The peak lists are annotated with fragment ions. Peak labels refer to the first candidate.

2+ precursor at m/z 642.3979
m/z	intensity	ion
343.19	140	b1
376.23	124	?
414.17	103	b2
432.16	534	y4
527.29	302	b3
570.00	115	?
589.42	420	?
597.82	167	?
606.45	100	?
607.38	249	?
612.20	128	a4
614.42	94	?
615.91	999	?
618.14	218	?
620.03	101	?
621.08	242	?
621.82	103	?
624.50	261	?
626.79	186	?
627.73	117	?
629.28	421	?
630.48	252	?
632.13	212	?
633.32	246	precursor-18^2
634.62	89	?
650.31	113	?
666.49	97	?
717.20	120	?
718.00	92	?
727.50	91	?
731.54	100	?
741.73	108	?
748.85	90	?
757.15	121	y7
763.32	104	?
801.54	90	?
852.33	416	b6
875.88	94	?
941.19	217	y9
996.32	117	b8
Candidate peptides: {"(+229.16)-IAILPDGSLR": "probable"}
Mods: a TMT 6/10/11-plex tag on the N-terminus | Theoretical neutral mass: 1282.7812 Da | Precursor mass error: +0.1 ppm | Bond coverage: 5 of 9 | Stretches of unproven order: L4-D6, G7-S8, L9-R10

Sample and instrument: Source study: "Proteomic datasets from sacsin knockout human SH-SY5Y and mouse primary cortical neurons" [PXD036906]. The specimen is from Mus musculus. The digestion used trypsin. Peptides were fragmented with CID. Expect fragment mass errors of up to 0.5 m/z.